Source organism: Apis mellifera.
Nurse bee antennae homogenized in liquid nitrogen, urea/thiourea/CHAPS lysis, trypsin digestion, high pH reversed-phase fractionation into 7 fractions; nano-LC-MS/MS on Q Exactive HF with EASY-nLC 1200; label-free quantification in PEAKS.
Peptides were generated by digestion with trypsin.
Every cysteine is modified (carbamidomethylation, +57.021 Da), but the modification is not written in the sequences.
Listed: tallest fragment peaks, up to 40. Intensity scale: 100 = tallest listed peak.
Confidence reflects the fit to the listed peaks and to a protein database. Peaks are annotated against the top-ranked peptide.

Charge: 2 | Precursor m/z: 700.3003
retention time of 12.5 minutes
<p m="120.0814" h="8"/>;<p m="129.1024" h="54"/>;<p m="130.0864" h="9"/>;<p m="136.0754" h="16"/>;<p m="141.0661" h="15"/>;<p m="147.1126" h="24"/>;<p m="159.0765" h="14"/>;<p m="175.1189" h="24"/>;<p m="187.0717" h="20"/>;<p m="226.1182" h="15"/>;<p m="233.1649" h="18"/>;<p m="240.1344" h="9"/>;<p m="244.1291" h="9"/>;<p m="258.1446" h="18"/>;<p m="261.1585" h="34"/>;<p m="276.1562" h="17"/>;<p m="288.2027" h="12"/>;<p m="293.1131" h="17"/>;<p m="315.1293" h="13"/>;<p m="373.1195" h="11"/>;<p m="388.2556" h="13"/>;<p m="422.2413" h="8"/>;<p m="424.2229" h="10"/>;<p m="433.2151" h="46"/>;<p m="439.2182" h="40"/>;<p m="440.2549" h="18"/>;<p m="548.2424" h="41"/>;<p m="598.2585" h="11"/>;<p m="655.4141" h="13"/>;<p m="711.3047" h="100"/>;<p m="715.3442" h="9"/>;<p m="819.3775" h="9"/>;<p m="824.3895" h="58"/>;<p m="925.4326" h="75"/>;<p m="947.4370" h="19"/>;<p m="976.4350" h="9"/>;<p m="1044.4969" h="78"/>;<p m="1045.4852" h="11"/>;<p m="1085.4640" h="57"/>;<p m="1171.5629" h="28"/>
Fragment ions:
  175.1189 y1
  433.2151 y4
  548.2424 y5
  711.3047 y6
  824.3895 y7
  925.4326 y8
  1085.4640 y9
  187.0717 b2
  315.1293 b3
  598.2585 y10-18^2+
  159.0765 a2
  136.0754 immonium Y
Candidates:
#1 GEQCTLYDNSGR - confident, 99%
Mods: only the fixed ones
Elemental formula: C55H86N18O23S
Precursor error: +1.9 ppm
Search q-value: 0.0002